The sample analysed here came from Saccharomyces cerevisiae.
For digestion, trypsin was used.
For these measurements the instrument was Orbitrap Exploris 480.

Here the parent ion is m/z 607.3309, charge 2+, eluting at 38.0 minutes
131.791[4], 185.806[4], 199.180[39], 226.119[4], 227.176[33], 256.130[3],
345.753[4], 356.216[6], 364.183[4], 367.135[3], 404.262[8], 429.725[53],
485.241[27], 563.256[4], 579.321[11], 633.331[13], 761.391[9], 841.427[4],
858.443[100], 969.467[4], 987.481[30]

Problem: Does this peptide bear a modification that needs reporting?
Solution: Nope.

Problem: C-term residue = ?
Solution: R, arginine.

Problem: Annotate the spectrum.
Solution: [(404.262, "y3 +KTR"), (633.331, "y5 +ND"), (761.391, "y6 +Q"), (858.443, "y7 +P"), (429.725, "y7²⁺"), (987.481, "y8 +E"), (227.176, "b2 +LL"), (356.216, "b3 +E"), (969.467, "y8-H2O"), (485.241, "y8-H2O²⁺"), (199.180, "a2"), (226.119, "PQ internal")]

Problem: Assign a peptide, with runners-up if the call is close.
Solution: LLEPQNDKTR (confident, 99%)

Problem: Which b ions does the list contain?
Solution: b2 and b3.

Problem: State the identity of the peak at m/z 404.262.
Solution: You are looking at y3 at m/z 404.262, which corresponds to the last 3 residues (KTR), charge 1+.